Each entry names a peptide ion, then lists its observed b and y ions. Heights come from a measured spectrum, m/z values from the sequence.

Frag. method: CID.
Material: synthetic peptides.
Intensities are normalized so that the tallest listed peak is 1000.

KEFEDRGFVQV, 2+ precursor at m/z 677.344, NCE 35
246.145 <46> "y2+"
258.145 <34> "b2+"
325.145 <1> "b5++"
345.213 <26> "y3+"
353.206 <1> "y6++"
403.196 <2> "b6++"
405.213 <17> "b3+"
475.241 <2> "y8++"
492.282 <8> "y4+"
505.241 <29> "b8++"
534.256 <56> "b4+"
549.303 <7> "y5+"
554.775 <192> "b9++"
613.296 <11> "y10++"
618.804 <1000> "b10++"
649.283 <119> "b5+"
705.404 <178> "y6+"
805.384 <48> "b6+"
820.431 <159> "y7+"
862.405 <19> "b7+"
949.474 <73> "y8+"
1009.474 <118> "b8+"
1096.542 <274> "y9+"
1108.542 <352> "b9+"
1225.585 <231> "y10+"
1236.601 <14> "b10+"

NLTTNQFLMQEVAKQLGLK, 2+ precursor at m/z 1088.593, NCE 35
317.218 <72> "y3+"
329.182 <20> "b3+"
430.230 <205> "b4+"
430.302 <205> "y4+"
493.306 <14> "y9++"
544.273 <41> "b5+"
557.335 <33> "y10++"
558.361 <260> "y5+"
672.331 <90> "b6+"
679.397 <23> "y12++"
686.456 <321> "y6+"
752.931 <44> "y13++"
757.493 <557> "y7+"
816.961 <61> "y14++"
819.400 <115> "b7+"
856.561 <451> "y8+"
873.946 <176> "b15++"
873.982 <176> "y15++"
924.506 <441> "y16++"
932.484 <153> "b8+"
958.999 <288> "b17++"
975.030 <1000> "y17++"
985.604 <407> "y9+"
1015.541 <128> "b18++"
1031.572 <205> "y18++"
1063.524 <141> "b9+"
1113.663 <334> "y10+"
1191.583 <70> "b10+"
1244.703 <692> "y11+"
1320.625 <126> "b11+"
1357.787 <550> "y12+"
1419.694 <101> "b12+"
1490.731 <98> "b13+"
1504.856 <408> "y13+"
1618.826 <57> "b14+"
1632.914 <140> "y14+"
1746.884 <146> "b15+"
1746.957 <146> "y15+"
1848.005 <65> "y16+"
1859.968 <115> "b16+"
1916.990 <10> "b17+"
1949.052 <27> "y17+"

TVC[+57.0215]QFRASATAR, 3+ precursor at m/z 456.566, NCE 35
174.106 <9> "y3++"
175.119 <5> "y1+"
201.123 <93> "b2+"
246.156 <3> "y2+"
347.204 <9> "y3+"
361.154 <11> "b3+"
366.709 <18> "y7++"
396.695 <26> "b6++"
418.241 <8> "y4+"
432.213 <18> "b7++"
440.243 <35> "y8++"
475.729 <6> "b8++"
489.213 <6> "b4+"
504.273 <52> "y9++"
505.273 <17> "y5+"
511.248 <3> "b9++"
561.772 <6> "b10++"
576.310 <31> "y6+"
584.288 <1000> "y10++"
597.290 <1> "b11++"
633.822 <18> "y11++"
636.281 <6> "b5+"
732.411 <1> "y7+"
792.382 <1> "b6+"
863.419 <1> "b7+"

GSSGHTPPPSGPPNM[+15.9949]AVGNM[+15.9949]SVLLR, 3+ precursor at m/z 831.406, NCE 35
264.114 <1> "b6++"
288.203 <36> "y2+"
289.114 <14> "b4+"
312.640 <1> "b7++"
361.167 <6> "b8++"
401.287 <171> "y3+"
409.693 <6> "b9++"
424.737 <5> "y7++"
426.173 <24> "b5+"
453.209 <6> "b10++"
453.247 <6> "y8++"
500.355 <29> "y4+"
502.781 <37> "y9++"
527.221 <241> "b6+"
530.246 <29> "b12++"
538.300 <12> "y10++"
578.773 <12> "b13++"
587.388 <81> "y5+"
611.818 <43> "y11++"
624.274 <13> "b7+"
635.794 <31> "b14++"
668.839 <8> "y12++"
709.312 <200> "b15++"
717.366 <72> "y13++"
721.326 <29> "b8+"
734.423 <118> "y6+"
744.830 <230> "b16++"
765.892 <802> "y14++"
794.365 <1000> "b17++"
794.403 <1000> "y15++"
818.379 <4> "b9+"
822.875 <54> "b18++"
848.466 <93> "y7+"
879.897 <30> "b19++"
886.445 <93> "y17++"
905.411 <979> "b10+"
905.487 <979> "y8+"
934.971 <135> "y18++"
953.415 <73> "b20++"
962.433 <273> "b11+"
983.498 <732> "y19++"
996.931 <14> "b21++"
1004.556 <256> "y9+"
1034.022 <71> "y20++"
1059.485 <19> "b12+"
1075.593 <190> "y10+"
1103.007 <103> "b23++"
1156.538 <3> "b13+"
1159.549 <180> "b24++"
1174.578 <5> "y23++"
1222.628 <43> "y11+"
1270.581 <27> "b14+"
1336.671 <22> "y12+"
1417.616 <9> "b15+"
1433.724 <52> "y13+"
1488.654 <18> "b16+"
1530.777 <5> "y14+"
1587.722 <4> "b17+"
1587.798 <4> "y15+"
1644.744 <1> "b18+"
1674.830 <2> "y16+"
1868.936 <1> "y18+"

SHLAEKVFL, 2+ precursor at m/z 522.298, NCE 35
225.098 <1000> "b2+"
279.170 <400> "y2+"
318.192 <2> "y5++"
338.182 <663> "b3+"
353.710 <2> "y6++"
378.239 <34> "y3+"
383.216 <44> "b7++"
409.219 <163> "b4+"
410.252 <35> "y7++"
456.751 <921> "b8++"
478.782 <187> "y8++"
506.334 <103> "y4+"
538.262 <179> "b5+"
635.376 <157> "y5+"
666.357 <135> "b6+"
706.413 <761> "y6+"
765.425 <477> "b7+"
819.497 <958> "y7+"
912.494 <114> "b8+"

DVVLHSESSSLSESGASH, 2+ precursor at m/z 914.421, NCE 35
314.146 <114> "y3+"
314.171 <114> "b3+"
371.167 <64> "y4+"
427.255 <58> "b4+"
458.199 <191> "y5+"
477.730 <3> "b9++"
481.215 <12> "y10++"
521.246 <7> "b10++"
564.314 <276> "b5+"
587.242 <102> "y6+"
589.252 <8> "y12++"
621.304 <7> "b12++"
632.768 <4> "y13++"
651.346 <176> "b6+"
674.274 <362> "y7+"
701.297 <655> "y14++"
729.341 <28> "b14++"
757.840 <540> "y15++"
757.852 <540> "b15++"
780.389 <219> "b7+"
787.358 <154> "y8+"
793.371 <24> "b16++"
807.374 <632> "y16++"
836.887 <87> "b17++"
856.908 <341> "y17++"
867.421 <135> "b8+"
874.390 <259> "y9+"
954.453 <56> "b9+"
961.422 <212> "y10+"
1041.485 <67> "b10+"
1048.454 <383> "y11+"
1154.569 <113> "b11+"
1177.497 <271> "y12+"
1241.601 <80> "b12+"
1264.529 <1000> "y13+"
1370.643 <162> "b13+"
1401.588 <494> "y14+"
1457.675 <92> "b14+"
1514.672 <139> "y15+"
1514.697 <139> "b15+"
1585.734 <188> "b16+"
1613.740 <5> "y16+"
1672.766 <199> "b17+"

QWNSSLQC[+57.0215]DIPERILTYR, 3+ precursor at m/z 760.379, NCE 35
220.119 <1> "y3++"
276.661 <1> "y4++"
315.145 <59> "b2+"
333.203 <2> "y5++"
338.182 <128> "y2+"
411.253 <119> "y6++"
429.188 <32> "b3+"
439.230 <31> "y3+"
516.220 <47> "b4+"
524.301 <812> "y8++"
552.314 <47> "y4+"
580.843 <982> "y9++"
603.252 <30> "b5+"
638.356 <175> "y10++"
665.398 <53> "y5+"
716.336 <48> "b6+"
718.372 <721> "y11++"
782.401 <728> "y12++"
821.499 <31> "y6+"
838.943 <691> "y13++"
844.395 <16> "b7+"
864.412 <23> "b14++"
882.459 <745> "y14++"
920.954 <29> "b15++"
925.975 <629> "y15++"
950.542 <11> "y7+"
971.478 <92> "b16++"
982.997 <1000> "y16++"
1004.425 <34> "b8+"
1047.595 <15> "y8+"
1053.010 <21> "b17++"
1076.036 <47> "y17++"
1119.452 <52> "b9+"
1160.679 <11> "y9+"
1232.536 <10> "b10+"
1275.706 <2> "y10+"
1458.632 <3> "b12+"

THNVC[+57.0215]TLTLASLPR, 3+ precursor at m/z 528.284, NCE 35
175.119 <39> "y1+"
177.082 <1> "b3++"
193.132 <2> "y3++"
226.616 <11> "b4++"
239.114 <23> "b2+"
272.166 <325> "y5++"
272.172 <325> "y2+"
306.632 <7> "b5++"
328.708 <77> "y6++"
353.157 <15> "b3+"
357.155 <28> "b6++"
379.232 <159> "y7++"
385.256 <390> "y3+"
413.697 <243> "b7++"
452.225 <19> "b4+"
464.221 <385> "b8++"
472.288 <913> "y4+"
486.298 <47> "y9++"
520.763 <262> "b9++"
543.325 <1000> "y5+"
556.282 <990> "b10++"
566.313 <10> "y10++"
612.256 <22> "b5+"
656.340 <374> "b12++"
656.409 <374> "y6+"
672.869 <19> "y12++"
704.866 <44> "b13++"
713.304 <64> "b6+"
741.398 <18> "y13++"
757.457 <209> "y7+"
826.388 <116> "b7+"
870.541 <17> "y8+"
927.435 <114> "b8+"
971.588 <5> "y9+"
1040.519 <9> "b9+"
1111.556 <2> "b10+"
1198.589 <3> "b11+"

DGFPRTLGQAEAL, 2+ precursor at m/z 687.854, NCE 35
203.139 <33> "y2+"
320.124 <71> "b3+"
332.182 <23> "y3+"
394.208 <3> "b7++"
403.219 <60> "y4+"
417.177 <9> "b4+"
422.719 <3> "b8++"
479.769 <5> "y9++"
486.749 <33> "b9++"
522.267 <137> "b10++"
528.296 <423> "y10++"
531.277 <29> "y5+"
573.278 <109> "b5+"
586.788 <708> "b11++"
588.299 <110> "y6+"
601.830 <49> "y11++"
622.307 <1000> "b12++"
630.341 <71> "y12++"
674.326 <41> "b6+"
701.383 <27> "y7+"
787.410 <205> "b7+"
802.430 <23> "y8+"
844.431 <61> "b8+"
958.532 <15> "y9+"
972.490 <282> "b9+"
1043.527 <156> "b10+"
1055.584 <184> "y10+"
1172.569 <197> "b11+"
1202.653 <1> "y11+"
1243.607 <22> "b12+"
1259.674 <1> "y12+"

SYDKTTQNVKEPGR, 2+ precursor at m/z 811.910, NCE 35
329.193 <1000> "y3+"
366.130 <50> "b3+"
458.236 <421> "y4+"
494.225 <46> "b4+"
565.302 <53> "y10++"
586.331 <433> "y5+"
595.272 <213> "b5+"
629.349 <586> "y11++"
685.399 <309> "y6+"
686.863 <352> "y12++"
768.394 <132> "y13++"
799.442 <294> "y7+"
927.501 <53> "y8+"
938.421 <152> "b8+"
1028.548 <438> "y9+"
1037.490 <177> "b9+"
1129.596 <586> "y10+"
1165.585 <383> "b10+"
1294.627 <584> "b11+"

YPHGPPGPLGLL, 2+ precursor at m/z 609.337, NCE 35
245.186 <22> "y2+"
261.123 <3> "b2+"
302.207 <16> "y3+"
353.669 <3> "b7++"
398.182 <27> "b3+"
402.195 <11> "b8++"
415.292 <4> "y4+"
455.204 <35> "b4+"
458.737 <44> "b9++"
479.279 <3> "y10++"
487.248 <257> "b10++"
512.344 <42> "y5+"
527.806 <16> "y11++"
543.790 <1000> "b11++"
552.257 <34> "b5+"
569.366 <20> "y6+"
649.309 <17> "b6+"
666.419 <18> "y7+"
706.331 <46> "b7+"
763.471 <35> "y8+"
803.383 <7> "b8+"
820.493 <44> "y9+"
916.468 <124> "b9+"
957.552 <5> "y10+"
973.489 <128> "b10+"
1054.604 <1> "y11+"
1086.573 <41> "b11+"

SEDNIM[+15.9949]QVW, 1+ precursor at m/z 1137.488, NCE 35
332.109 <1> "b3+"
432.224 <3> "y3+"
446.152 <6> "b4+"
559.236 <34> "b5+"
579.260 <70> "y4+"
692.344 <10> "y5+"
706.271 <67> "b6+"
806.387 <11> "y6+"
834.330 <119> "b7+"
921.413 <10> "y7+"
933.398 <1000> "b8+"
1050.456 <1> "y8+"

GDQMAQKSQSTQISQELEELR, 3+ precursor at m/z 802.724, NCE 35
288.203 <101> "y2+"
301.114 <17> "b3+"
417.246 <158> "y3+"
432.155 <37> "b4+"
458.740 <22> "y7++"
487.722 <31> "b9++"
502.256 <26> "y8++"
503.192 <56> "b5+"
531.238 <12> "b10++"
546.288 <378> "y4+"
558.798 <52> "y9++"
581.761 <40> "b11++"
622.828 <43> "y10++"
631.250 <87> "b6+"
645.791 <340> "b12++"
659.372 <271> "y5+"
673.352 <52> "y11++"
702.333 <602> "b13++"
716.868 <36> "y12++"
745.849 <203> "b14++"
759.345 <70> "b7+"
780.897 <23> "y13++"
788.415 <217> "y6+"
809.878 <12> "b15++"
824.413 <39> "y14++"
846.377 <28> "b8+"
874.399 <323> "b16++"
888.460 <115> "y15++"
916.473 <221> "y7+"
930.941 <408> "b17++"
952.490 <106> "y16++"
974.436 <107> "b9+"
988.008 <167> "y17++"
995.463 <410> "b18++"
1003.505 <829> "y8+"
1053.528 <97> "y18++"
1059.984 <323> "b19++"
1061.468 <191> "b10+"
1116.526 <1000> "b20++"
1116.589 <1000> "y9+"
1117.558 <580> "y19++"
1162.516 <52> "b11+"
1244.648 <66> "y10+"
1290.574 <39> "b12+"
1345.696 <22> "y11+"
1403.658 <36> "b13+"
1432.728 <13> "y12+"
1490.690 <14> "b14+"
1560.786 <3> "y13+"
1775.913 <2> "y15+"

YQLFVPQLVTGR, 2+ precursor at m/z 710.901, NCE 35
232.140 <7> "y2+"
292.129 <150> "b2+"
333.188 <45> "y3+"
337.203 <1> "y6++"
385.730 <3> "y7++"
405.213 <99> "b3+"
432.257 <27> "y4+"
435.264 <2> "y8++"
545.341 <12> "y5+"
552.282 <85> "b4+"
565.340 <15> "y10++"
629.369 <10> "y11++"
651.350 <396> "b5+"
673.399 <8> "y6+"
748.403 <5> "b6+"
770.452 <1000> "y7+"
869.520 <243> "y8+"
876.461 <7> "b7+"
989.545 <22> "b8+"
1016.589 <273> "y9+"
1088.614 <62> "b9+"
1129.673 <314> "y10+"
1189.662 <17> "b10+"
1246.683 <3> "b11+"
1257.731 <1> "y11+"